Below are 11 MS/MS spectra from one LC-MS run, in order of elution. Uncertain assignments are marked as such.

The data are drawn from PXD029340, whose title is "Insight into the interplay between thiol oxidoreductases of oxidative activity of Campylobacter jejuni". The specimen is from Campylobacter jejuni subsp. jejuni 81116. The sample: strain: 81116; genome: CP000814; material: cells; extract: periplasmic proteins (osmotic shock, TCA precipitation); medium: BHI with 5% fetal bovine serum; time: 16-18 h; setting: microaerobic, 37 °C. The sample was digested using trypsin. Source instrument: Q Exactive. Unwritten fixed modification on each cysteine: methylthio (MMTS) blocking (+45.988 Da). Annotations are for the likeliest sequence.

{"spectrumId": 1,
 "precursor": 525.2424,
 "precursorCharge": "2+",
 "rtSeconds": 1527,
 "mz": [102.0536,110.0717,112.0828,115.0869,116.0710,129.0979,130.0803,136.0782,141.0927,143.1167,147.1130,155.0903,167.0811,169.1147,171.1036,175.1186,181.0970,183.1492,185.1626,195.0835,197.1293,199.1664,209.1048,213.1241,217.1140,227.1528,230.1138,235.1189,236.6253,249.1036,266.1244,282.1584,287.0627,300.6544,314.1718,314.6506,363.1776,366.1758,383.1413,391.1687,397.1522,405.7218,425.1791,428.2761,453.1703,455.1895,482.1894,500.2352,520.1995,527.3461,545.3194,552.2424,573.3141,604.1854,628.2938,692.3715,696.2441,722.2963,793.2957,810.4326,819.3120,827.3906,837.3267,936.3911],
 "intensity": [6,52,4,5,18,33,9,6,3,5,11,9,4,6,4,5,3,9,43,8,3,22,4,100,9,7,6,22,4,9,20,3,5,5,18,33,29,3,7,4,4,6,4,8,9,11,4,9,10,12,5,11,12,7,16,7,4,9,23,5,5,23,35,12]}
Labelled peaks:
110.0717,imm. H
147.1130,y1
185.1626,a2
383.1413,y3
455.1895,internal DTTH
520.1995,y4
722.2963,y6
819.3120,y7-H2O
837.3267,y7
936.3911,y8
Shortlist:
  IVDTTHCSK | 0.90

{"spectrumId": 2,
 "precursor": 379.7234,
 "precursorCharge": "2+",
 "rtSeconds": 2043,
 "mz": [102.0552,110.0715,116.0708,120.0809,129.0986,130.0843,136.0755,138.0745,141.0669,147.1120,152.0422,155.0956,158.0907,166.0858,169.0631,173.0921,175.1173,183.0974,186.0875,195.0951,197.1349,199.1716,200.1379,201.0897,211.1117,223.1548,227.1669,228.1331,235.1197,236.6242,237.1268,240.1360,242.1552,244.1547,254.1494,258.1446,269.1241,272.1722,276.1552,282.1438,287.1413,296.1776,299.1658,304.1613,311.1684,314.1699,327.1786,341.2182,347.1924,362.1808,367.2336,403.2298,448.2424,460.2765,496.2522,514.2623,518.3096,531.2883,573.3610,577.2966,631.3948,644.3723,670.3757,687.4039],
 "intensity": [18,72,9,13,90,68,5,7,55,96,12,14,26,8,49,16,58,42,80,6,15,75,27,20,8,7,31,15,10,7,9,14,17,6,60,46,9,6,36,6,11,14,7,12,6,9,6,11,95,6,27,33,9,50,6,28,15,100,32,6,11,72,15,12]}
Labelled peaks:
102.0552,imm. E
130.0843,y1-NH3
147.1120,y1
158.0907,a2
169.0631,b2-NH3
186.0875,b2
200.1379,y2-H2O
282.1438,b3-NH3
314.1699,internal IEA
347.1924,y3
460.2765,y4
573.3610,y5
Shortlist:
  NALIEAK | 0.50

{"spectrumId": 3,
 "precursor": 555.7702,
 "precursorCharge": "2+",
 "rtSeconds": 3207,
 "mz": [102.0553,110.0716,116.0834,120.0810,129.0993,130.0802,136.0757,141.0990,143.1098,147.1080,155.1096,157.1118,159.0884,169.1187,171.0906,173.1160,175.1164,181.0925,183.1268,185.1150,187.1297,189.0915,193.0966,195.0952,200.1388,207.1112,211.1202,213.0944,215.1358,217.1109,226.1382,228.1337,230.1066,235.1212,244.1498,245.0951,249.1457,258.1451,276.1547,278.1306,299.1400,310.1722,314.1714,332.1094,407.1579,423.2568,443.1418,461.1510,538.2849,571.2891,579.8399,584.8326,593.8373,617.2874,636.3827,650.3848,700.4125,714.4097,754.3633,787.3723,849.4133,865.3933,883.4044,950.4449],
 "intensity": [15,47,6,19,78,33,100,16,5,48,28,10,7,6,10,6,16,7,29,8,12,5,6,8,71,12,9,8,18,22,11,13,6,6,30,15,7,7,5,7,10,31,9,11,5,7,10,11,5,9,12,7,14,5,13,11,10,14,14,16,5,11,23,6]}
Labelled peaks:
102.0553,imm. E
136.0757,imm. Y
200.1388,a2
228.1337,b2
310.1722,y2
332.1094,internal SED
423.2568,y3
461.1510,internal ESED
538.2849,y4
754.3633,y6
865.3933,y7-H2O
883.4044,y7
Shortlist:
  NIESEDIYK | 0.80

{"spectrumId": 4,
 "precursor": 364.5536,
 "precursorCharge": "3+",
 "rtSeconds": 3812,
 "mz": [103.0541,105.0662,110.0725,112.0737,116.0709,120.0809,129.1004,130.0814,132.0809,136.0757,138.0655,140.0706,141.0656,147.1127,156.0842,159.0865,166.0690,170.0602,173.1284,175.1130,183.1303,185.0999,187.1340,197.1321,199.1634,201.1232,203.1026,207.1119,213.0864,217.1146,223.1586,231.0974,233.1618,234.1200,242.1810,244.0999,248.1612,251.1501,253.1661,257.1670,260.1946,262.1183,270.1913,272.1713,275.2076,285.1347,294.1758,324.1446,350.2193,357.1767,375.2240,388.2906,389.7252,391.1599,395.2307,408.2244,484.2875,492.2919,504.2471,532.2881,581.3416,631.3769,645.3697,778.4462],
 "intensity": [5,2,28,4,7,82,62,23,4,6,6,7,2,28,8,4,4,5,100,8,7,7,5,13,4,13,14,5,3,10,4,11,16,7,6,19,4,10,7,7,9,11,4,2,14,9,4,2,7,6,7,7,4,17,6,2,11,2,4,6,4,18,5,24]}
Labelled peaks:
120.0809,imm. F
129.1004,y1-H2O
147.1127,y1
173.1284,a2
201.1232,b2
275.2076,y2
357.1767,internal NEI
388.2906,y3
389.7252,y6++
391.1599,internal FNE
504.2471,internal IFNE
631.3769,y5
778.4462,y6
Shortlist:
  SIIFNEIKK | 0.85

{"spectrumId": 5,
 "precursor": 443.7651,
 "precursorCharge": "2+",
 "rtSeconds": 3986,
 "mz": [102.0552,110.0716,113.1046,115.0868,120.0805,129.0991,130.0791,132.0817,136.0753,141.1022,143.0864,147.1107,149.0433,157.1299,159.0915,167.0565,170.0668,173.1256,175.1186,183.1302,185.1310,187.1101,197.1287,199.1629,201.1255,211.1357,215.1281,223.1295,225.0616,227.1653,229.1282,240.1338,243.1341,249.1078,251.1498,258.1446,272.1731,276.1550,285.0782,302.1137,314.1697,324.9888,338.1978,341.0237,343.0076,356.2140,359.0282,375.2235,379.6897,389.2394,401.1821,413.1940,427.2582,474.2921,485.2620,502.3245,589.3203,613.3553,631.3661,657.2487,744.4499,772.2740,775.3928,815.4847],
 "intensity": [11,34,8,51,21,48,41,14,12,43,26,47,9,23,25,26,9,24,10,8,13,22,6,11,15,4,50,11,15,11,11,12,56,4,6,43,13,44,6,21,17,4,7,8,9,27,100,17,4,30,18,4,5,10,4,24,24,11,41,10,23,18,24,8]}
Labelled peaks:
102.0552,imm. E
115.0868,a2
147.1107,y1
258.1446,y2-H2O
276.1550,y2
314.1697,internal AIE
389.2394,y3
427.2582,internal AIEI
485.2620,internal EILE
502.3245,y4
613.3553,y5-H2O
631.3661,y5
744.4499,y6
815.4847,y7
Shortlist:
  AAIEILEK | 0.99

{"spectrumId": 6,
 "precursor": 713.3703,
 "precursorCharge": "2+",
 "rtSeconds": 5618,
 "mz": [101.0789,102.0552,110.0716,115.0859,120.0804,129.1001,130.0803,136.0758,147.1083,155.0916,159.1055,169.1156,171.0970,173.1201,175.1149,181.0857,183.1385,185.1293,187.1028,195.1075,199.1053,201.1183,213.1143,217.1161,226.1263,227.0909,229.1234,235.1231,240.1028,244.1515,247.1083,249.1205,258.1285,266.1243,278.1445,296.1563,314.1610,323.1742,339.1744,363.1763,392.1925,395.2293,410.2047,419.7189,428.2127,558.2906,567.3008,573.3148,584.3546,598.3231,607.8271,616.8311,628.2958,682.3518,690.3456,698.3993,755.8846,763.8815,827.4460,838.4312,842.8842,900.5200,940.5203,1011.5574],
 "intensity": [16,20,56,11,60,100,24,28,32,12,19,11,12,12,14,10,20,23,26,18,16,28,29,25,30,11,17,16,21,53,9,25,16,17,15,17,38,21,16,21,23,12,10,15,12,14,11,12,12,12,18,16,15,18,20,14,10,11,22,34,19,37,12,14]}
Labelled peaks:
102.0552,imm. E
229.1234,b2
584.3546,y5
698.3993,y6
827.4460,y7
940.5203,y8
1011.5574,y9
Shortlist:
  DLGEALENPAQIR | 0.90

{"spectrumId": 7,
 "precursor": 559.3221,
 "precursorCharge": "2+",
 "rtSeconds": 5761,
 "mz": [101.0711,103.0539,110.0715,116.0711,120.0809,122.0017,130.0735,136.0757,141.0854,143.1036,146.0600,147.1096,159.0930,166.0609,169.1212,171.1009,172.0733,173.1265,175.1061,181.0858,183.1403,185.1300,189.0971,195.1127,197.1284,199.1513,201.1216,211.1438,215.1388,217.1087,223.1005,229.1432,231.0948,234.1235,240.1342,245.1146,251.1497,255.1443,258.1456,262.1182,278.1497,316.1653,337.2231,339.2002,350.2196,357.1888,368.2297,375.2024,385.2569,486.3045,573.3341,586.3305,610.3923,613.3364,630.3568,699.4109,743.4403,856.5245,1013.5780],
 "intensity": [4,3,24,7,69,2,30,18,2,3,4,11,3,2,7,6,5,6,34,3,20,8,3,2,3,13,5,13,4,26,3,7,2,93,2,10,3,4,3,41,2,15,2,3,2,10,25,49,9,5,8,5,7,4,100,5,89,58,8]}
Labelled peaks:
120.0809,imm. F
211.1438,internal PL
234.1235,a2
240.1342,internal IGS-H2O
258.1456,internal IGS
262.1182,b2
357.1888,b3-H2O
368.2297,y3-NH3
375.2024,b3
385.2569,y3
486.3045,y4
573.3341,y5
613.3364,y6-NH3
630.3568,y6
743.4403,y7
856.5245,y8
Shortlist:
  NFLIGSTPLR | 0.95

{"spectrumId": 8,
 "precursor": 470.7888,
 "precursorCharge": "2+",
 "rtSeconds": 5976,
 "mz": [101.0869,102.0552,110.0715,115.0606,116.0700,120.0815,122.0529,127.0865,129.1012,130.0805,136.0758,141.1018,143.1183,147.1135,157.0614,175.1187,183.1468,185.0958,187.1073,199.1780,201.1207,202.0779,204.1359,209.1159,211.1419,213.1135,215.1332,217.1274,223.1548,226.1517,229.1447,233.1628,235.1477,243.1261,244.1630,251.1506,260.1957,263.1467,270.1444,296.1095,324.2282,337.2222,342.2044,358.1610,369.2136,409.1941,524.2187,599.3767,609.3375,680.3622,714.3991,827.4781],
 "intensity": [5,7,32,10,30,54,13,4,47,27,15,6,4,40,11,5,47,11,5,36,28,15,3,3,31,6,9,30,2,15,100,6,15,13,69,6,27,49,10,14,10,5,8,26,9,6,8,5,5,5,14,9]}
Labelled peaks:
102.0552,imm. E
129.1012,y1-H2O
147.1135,y1
199.1780,a2
244.1630,y2
342.2044,b3
599.3767,y5
714.3991,y6
827.4781,y7
Shortlist:
  ILDLEIPK | 0.75

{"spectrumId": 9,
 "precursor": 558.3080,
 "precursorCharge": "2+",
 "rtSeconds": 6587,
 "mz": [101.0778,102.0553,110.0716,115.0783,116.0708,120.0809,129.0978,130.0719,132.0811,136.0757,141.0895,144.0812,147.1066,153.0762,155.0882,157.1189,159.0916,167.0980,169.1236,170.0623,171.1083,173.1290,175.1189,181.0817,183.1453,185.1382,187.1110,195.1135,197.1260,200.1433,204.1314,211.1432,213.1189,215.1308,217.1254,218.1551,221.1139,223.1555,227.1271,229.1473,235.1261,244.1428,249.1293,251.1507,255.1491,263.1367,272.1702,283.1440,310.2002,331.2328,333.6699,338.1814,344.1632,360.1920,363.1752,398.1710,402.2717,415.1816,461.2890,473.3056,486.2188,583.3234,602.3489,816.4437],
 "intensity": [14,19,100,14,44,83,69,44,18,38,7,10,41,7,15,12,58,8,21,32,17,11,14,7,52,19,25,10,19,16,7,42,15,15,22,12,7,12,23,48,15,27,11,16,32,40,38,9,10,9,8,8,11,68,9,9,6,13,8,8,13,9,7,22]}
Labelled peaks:
102.0553,imm. E
159.0916,imm. W
331.2328,y3
402.2717,y4
473.3056,y5
602.3489,y6
816.4437,y8
Shortlist:
  WLDVEAALAK | 0.85

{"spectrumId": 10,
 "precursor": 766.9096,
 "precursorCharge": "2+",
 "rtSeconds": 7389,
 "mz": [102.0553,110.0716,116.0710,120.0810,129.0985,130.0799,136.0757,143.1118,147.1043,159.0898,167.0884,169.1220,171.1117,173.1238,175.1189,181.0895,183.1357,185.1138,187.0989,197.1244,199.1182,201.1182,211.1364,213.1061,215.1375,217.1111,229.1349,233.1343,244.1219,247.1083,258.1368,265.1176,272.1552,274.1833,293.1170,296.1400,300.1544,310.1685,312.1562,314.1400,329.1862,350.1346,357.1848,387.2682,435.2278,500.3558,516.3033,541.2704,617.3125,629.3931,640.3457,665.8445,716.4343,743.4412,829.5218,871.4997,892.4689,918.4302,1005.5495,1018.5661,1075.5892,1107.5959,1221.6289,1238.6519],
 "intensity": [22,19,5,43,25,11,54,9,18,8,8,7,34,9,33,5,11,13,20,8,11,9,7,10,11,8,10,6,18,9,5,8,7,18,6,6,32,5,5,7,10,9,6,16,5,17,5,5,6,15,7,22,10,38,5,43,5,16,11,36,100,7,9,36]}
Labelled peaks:
102.0553,imm. E
120.0810,imm. F
215.1375,b2
892.4689,y7
1005.5495,y8
1221.6289,y10
Shortlist:
  ITPSELELNEFIK | 0.35

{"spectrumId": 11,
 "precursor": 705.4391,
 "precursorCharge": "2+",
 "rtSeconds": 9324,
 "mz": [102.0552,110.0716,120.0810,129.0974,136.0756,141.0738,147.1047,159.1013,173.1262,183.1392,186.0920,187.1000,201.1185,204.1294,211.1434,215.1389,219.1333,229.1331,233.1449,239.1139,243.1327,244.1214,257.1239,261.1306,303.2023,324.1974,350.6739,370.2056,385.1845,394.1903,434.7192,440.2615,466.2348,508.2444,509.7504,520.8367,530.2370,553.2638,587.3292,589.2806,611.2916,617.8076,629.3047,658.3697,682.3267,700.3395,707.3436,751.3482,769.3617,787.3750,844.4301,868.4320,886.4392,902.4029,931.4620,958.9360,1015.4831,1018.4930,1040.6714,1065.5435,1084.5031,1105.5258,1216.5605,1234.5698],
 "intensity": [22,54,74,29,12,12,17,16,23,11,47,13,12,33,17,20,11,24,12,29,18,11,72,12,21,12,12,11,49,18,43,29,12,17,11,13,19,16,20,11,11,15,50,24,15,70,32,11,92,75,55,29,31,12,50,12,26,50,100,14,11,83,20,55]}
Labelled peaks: none
Shortlist: unidentified